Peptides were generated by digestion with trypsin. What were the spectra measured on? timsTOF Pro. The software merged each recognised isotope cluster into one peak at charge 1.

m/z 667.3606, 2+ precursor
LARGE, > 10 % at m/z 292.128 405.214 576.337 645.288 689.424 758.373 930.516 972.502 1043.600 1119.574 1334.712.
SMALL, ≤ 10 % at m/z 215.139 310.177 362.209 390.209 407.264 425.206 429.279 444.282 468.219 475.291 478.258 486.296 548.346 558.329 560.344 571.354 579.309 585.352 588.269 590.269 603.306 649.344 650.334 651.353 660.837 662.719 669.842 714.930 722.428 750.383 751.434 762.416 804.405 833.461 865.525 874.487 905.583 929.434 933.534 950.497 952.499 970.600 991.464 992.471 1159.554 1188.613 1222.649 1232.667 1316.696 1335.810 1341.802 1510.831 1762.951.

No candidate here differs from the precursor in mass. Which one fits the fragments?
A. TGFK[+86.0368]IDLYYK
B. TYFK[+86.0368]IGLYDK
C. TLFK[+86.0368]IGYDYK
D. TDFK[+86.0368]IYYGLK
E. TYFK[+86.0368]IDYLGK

TLFK[+86.0368]IGYDYK, choice C.

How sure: 90%
Marked peaks: 310.18 y2 +YK | 425.21 y3 +D | 588.27 y4 +Y | 645.29 y5 +G | 758.37 y6 +I | 972.50 y7 +K[+86.0368] | 1119.57 y8 +F | 1232.67 y9 +L | 215.14 b2 +TL | 362.21 b3 +F | 576.34 b4 +K[+86.0368] | 689.42 b5 +I | 558.33 b4-H2O | 548.35 a4 | 475.29 LFK[+86.0368] internal